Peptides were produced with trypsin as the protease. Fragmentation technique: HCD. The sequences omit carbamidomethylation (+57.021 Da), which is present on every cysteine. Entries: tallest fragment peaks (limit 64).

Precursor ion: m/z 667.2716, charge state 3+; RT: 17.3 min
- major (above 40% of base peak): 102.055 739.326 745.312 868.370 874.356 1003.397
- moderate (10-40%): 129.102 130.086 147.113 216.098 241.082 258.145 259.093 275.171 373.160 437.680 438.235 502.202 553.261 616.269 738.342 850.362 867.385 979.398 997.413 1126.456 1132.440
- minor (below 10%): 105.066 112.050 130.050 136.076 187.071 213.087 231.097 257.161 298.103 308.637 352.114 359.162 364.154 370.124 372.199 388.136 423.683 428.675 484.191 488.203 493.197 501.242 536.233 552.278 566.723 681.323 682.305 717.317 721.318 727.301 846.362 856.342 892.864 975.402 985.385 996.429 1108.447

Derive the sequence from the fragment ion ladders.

A precursor at m/z 667.2716 with charge 3+ means a neutral mass of 1998.793 Da.

y ions: C-terminus first, starting mass water plus a proton (19.018):
y1 147.113: +128.095 = K
y2 275.171: +128.058 = Q
y3 438.235: +163.064 = Y
y4 553.261: +115.026 = tentatively D
y5 682.305: +129.044 = E
y6 739.326: +57.021 = G
y7 868.370: +129.044 = E
y8 997.413: +129.043 = E
y9 1126.456: +129.043 = E
Subtract the last y ion from the whole peptide (MH+): 873.34 = a gap (residues unknown)

b ladder, read from the N-terminal end, beginning with a proton (1.007):
b2 216.098: +215.091 = possibly N + T, or Q + S (order not shown)
b3 372.199: +156.101 = R
b4 501.242: +129.043 = E
b5 616.269: +115.027 = D
b6 745.312: +129.043 = E
b7 874.356: +129.044 = E
b8 1003.397: +129.041 = E
b9 1132.440: +129.043 = E

Sequence with mass gaps: [215.091 Da]REDEEEEEGE[115.026 Da]YQK.

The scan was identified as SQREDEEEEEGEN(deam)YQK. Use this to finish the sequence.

215.091 Da is SQ, whose residues add up to 215.091.
115.026 Da is N(deam), whose residues add up to 115.027.
Whole peptide: calculated 1998.793 Da, measured 1998.793.

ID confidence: 99%
Marked peaks: Imm-E 102.06; y_1-H2O 129.10; y_1-NH3 130.09; Imm-Y 136.08; y_1 147.11; EG internal 187.07; b_2 216.10; EE-CO internal 231.10; EE-H2O internal 241.08; y_2-H2O 257.16; y_2-NH3 258.15; EE internal 259.09; y_2 275.17; b_5²⁺ 308.64; b_6-H2O²⁺ 364.15; EEE-H2O internal 370.12; b_3 372.20; b_6²⁺ 373.16; EEE internal 388.14; b_7-H2O²⁺ 428.68; b_7²⁺ 437.68; y_3 438.24; b_8-H2O²⁺ 493.20; b_4 501.24; b_8²⁺ 502.20; y_4-NH3 536.23; y_4 553.26; b_9²⁺ 566.72; b_5 616.27; y_5 682.31; a_6 717.32; y_6-H2O 721.32; b_6-H2O 727.30; y_6 739.33; b_6 745.31; a_7 846.36; y_7-H2O 850.36; b_7-H2O 856.34; y_7 868.37; b_7 874.36; y_14²⁺ 892.86; a_8 975.40; y_8-H2O 979.40; b_8-H2O 985.39; y_8 997.41; b_8 1003.40; y_9-H2O 1108.45; y_9 1126.46; b_9 1132.44